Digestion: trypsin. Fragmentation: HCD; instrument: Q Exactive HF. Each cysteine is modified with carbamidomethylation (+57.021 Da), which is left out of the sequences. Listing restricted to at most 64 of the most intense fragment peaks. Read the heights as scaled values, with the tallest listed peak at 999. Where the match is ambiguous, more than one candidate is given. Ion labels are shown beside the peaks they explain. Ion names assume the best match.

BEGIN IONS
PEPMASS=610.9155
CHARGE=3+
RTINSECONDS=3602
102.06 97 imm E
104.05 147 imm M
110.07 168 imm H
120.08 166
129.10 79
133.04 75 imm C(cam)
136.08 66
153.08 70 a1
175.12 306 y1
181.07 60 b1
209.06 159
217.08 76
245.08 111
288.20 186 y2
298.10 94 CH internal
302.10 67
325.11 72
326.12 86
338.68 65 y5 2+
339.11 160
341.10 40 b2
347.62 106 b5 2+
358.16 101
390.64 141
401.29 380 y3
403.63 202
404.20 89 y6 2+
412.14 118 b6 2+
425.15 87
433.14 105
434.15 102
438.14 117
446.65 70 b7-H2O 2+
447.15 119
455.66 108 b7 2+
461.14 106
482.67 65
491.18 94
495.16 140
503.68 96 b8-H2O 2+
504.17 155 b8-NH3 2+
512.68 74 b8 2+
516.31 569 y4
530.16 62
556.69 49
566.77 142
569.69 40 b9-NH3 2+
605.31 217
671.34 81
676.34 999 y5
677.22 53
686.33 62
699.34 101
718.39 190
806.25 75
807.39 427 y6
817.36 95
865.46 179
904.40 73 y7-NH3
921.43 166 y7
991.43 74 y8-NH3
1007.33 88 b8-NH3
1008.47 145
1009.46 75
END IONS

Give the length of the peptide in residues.
Peptide length = 14 residues.

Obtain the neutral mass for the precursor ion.
1829.725 Da, where the mass equals 3 times (m/z − 1.00728).

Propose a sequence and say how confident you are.
[Carbamyl]-HCHSEESNMCDLLR (85%); another sequence or form (15%)

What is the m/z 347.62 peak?
m/z 347.62, ion b5 2+, the first 5 residues (HCHSE), charge 2+.

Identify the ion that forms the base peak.
For m/z 676.34, the assignment is y5: the last 5 residues (CDLLR), charge 1+.

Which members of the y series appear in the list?
y1, y2, y3, y4, y5, y6 and y7.

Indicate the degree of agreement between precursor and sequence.
Using the theoretical m/z of 610.9154, one obtains an error of +0.2 ppm.